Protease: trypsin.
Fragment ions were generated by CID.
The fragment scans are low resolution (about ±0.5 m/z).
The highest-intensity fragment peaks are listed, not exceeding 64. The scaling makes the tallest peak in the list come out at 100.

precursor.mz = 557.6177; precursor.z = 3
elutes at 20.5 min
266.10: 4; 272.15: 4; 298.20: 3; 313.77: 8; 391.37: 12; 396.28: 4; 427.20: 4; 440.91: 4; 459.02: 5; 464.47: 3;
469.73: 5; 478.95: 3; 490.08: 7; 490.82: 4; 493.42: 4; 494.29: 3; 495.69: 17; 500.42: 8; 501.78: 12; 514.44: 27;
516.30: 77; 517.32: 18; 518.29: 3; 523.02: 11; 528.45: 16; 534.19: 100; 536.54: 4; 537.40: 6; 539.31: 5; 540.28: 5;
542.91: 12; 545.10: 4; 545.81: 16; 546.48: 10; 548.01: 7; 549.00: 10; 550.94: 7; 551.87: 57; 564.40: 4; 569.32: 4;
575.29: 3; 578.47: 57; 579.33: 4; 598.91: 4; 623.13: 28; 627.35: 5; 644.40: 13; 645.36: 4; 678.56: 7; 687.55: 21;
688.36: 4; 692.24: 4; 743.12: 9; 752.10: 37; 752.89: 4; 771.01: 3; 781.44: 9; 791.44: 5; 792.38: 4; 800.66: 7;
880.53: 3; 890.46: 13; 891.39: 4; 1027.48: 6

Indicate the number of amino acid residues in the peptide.
The peptide is 14 residues long.

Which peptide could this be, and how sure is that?
APEEHQVVHQPFPR, very high

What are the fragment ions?
272.15  y2
298.20  b3
391.37  y6(2+)
396.28  b7(2+)
427.20  b4
440.91  y7(2+)
501.78  y12(3+)
514.44  b9(2+)
516.30  y4
517.32  y4 M+1
534.19  y13(3+)
551.87  prec-H2O(3+)
564.40  b5
578.47  b10(2+)
623.13  y10(2+)
644.40  y5
645.36  y5 M+1
687.55  y11(2+)
692.24  b6
743.12  y12-H2O(2+)
752.10  y12(2+)
781.44  y6
800.66  y13(2+)
880.53  y7
890.46  b8
891.39  b8 M+1
1027.48  b9

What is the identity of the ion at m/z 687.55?
It is y11(2+) at m/z 687.55: the last 11 residues (EHQVVHQPFPR), charge 2+.